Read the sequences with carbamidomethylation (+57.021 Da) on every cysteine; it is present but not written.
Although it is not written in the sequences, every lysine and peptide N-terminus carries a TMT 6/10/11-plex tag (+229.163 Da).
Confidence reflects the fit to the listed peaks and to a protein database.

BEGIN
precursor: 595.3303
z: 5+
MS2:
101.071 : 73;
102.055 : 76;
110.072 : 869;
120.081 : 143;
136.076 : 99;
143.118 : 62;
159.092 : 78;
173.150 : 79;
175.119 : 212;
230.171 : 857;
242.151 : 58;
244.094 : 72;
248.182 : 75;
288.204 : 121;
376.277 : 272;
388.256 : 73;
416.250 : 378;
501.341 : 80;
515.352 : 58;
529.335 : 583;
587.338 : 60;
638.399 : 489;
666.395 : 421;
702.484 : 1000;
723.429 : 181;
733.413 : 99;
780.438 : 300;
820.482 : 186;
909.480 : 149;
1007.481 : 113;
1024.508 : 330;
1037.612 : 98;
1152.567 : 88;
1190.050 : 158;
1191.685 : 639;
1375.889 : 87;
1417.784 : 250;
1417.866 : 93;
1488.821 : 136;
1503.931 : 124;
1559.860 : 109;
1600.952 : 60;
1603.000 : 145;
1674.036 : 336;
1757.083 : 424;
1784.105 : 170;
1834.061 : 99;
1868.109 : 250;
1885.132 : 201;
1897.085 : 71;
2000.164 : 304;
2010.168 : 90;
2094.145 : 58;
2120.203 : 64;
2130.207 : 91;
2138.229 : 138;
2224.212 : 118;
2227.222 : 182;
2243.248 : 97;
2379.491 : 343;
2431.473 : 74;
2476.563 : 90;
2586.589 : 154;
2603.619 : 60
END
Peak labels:
imm Q	101.07
imm E	102.06
imm H	110.07
imm W	159.09
whole tag	230.17
int NE	244.09
y1	376.28
a1	388.26
b1	416.25
a2	501.34
y2-NH3	515.35
b2	529.34
a3	638.40
b3	666.40
y4	702.48
b4	780.44
b5	909.48
b6-NH3	1007.48
b6	1024.51
b7	1152.57
y9	1503.93
y10	1603.00
y11	1674.04
y12-CH4SO	1757.08
y13-CH4SO	1885.13
y14-CH4SO	2000.16
y16-CH4SO	2243.25
Best candidate: WLHNEDQM[Oxidation]AVEKLSDGIRK
ID confidence: confident, 99%
PTMs: oxidation on M8; Calculated monoisotopic mass: 2971.6158 Da; Precursor mass error: -0.2 ppm; Intensity explained: 61%; Cleavages seen: 12 of 18; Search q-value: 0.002; Neutral mass: 2971.615 Da

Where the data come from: This sample is of Homo sapiens origin. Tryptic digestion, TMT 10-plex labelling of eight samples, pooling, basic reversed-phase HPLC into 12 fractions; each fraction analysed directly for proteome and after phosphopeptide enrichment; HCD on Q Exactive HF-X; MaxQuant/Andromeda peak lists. Sample conditions: strain: iPSC line with NKX2-1 GFP and SFTPC tdTomato reporters; material: iPSC-derived alveolar epithelial type 2 cells; genotype: doxycycline-inducible KRAS G12D in AAVS1; extract: whole proteome; tmt mix: doxycycline vs vehicle. Digestion: trypsin. Acquisition instrument: Q Exactive HF-X. Where isotope peaks gave a fragment's charge, it was converted to its singly charged m/z.